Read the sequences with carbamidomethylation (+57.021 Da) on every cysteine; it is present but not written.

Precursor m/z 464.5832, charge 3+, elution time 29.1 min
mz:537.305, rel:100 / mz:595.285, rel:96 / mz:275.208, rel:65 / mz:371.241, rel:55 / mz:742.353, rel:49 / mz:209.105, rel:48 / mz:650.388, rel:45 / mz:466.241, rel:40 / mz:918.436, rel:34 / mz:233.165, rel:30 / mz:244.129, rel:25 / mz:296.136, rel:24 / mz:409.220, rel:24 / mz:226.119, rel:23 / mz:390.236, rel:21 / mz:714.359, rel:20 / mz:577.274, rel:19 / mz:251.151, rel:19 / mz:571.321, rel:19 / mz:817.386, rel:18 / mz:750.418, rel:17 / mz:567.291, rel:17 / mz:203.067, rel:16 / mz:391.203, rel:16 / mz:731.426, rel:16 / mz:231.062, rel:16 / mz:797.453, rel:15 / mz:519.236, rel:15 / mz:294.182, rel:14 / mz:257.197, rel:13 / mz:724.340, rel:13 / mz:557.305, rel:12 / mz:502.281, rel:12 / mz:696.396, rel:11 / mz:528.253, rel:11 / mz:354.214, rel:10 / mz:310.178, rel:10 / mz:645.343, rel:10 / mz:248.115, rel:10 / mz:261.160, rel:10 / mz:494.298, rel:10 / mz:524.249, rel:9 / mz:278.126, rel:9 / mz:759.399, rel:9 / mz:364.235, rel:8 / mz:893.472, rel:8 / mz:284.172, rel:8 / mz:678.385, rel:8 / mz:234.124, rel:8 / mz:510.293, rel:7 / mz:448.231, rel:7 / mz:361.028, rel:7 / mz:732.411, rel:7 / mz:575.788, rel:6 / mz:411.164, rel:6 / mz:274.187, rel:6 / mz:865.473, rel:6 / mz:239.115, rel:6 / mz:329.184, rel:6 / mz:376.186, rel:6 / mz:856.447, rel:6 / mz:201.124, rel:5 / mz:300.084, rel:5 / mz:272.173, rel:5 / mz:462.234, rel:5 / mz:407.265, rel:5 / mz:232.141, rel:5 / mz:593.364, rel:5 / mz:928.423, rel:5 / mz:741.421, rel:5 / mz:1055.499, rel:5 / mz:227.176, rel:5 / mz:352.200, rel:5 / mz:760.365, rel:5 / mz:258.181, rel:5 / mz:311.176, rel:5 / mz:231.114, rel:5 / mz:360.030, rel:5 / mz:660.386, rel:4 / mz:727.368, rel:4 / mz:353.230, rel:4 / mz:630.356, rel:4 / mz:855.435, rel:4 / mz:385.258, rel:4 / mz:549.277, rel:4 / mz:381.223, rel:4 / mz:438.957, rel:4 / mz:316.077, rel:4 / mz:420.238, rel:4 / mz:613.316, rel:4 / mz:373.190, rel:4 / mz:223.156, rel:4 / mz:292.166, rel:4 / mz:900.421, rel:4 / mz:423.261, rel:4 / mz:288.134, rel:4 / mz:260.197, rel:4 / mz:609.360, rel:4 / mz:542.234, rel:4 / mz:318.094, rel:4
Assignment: HASLGEFIFDKK, probability 99%
Elemental formula: C65H98N16O18
Calculated mass: 1390.7245 Da
Mass error: +2.3 ppm
Intensity explained: 53%
Peaks accounted for: 275.208 -> y2 | 390.236 -> y3 | 537.305 -> y4 | 650.388 -> y5 | 797.453 -> y6 | 209.105 -> b2 | 296.136 -> b3 | 409.220 -> b4 | 466.241 -> b5 | 595.285 -> b6 | 742.353 -> b7 | 855.435 -> b8 | 257.197 -> y2-H2O | 258.181 -> y2-NH3 | 278.126 -> b3-H2O | 448.231 -> b5-H2O | 577.274 -> b6-H2O | 724.340 -> b7-H2O | 381.223 -> a4 | 567.291 -> a6 | 714.359 -> a7 | 201.124 -> int. SL | 233.165 -> int. FI-CO | 244.129 -> int. DK | 261.160 -> int. FI | 329.184 -> int. ASLG | 376.186 -> int. IFD

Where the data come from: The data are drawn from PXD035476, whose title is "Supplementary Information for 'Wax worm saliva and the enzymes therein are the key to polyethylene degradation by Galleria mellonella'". This sample is of Galleria mellonella origin. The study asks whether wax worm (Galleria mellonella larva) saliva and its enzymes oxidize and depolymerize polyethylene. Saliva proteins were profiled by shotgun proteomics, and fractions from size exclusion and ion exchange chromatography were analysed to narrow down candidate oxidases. Saliva diluted in Tris-Cl/NaCl/DTT/glycerol buffer; tryptic peptides separated on Easy-nLC 1000 with PepMap C18 (15 cm), 60 min gradient; Q Exactive HF, data-dependent top-15 HCD, positive mode; Sequest/Proteome Discoverer search. Recorded for this sample: material: saliva; time: larva; medium: beeswax. Proteolysis: trypsin. The instrument used was Q Exactive HF.